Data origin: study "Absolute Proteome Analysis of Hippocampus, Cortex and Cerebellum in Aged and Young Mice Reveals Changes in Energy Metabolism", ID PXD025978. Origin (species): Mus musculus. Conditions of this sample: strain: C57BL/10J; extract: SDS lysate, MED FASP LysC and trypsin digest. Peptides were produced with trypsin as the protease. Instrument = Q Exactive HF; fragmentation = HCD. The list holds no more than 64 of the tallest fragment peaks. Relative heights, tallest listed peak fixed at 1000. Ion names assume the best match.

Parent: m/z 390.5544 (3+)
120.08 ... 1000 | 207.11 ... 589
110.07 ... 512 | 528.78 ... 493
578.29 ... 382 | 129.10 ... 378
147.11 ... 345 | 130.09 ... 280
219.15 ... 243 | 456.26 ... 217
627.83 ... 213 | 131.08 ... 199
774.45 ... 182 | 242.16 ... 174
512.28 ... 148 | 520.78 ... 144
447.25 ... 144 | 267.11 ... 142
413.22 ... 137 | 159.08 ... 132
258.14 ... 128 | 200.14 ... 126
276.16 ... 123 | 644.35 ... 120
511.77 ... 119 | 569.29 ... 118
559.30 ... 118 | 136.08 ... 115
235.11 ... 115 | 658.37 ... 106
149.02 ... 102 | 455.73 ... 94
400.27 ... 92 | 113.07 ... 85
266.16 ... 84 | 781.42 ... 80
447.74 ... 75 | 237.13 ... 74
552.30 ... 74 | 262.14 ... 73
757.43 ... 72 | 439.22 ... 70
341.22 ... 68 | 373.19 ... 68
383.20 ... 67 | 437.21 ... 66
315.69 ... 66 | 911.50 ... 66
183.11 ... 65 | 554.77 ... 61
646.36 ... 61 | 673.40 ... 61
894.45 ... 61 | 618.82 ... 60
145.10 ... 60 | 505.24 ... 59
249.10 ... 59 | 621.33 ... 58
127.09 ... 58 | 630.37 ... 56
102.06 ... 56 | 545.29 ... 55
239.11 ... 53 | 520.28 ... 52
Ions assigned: y1 (147.11); y2 (276.16); y3 (413.22); y3 2+ (207.11); y4 (512.28); y9 2+ (528.78); b5 (559.30); b6 (658.37); b7 (757.43); y1-H2O (129.10); y1-NH3 (130.09); y2-H2O (258.14); a6 (630.37); imm(E) (102.06); imm(H) (110.07)
Best match: IGRTMVVHEK (confidence 99%)
Chemical formula: C50H88N16O14S
Calculated monoisotopic mass: 1168.6387 Da
Bonds covered: 6 of 9
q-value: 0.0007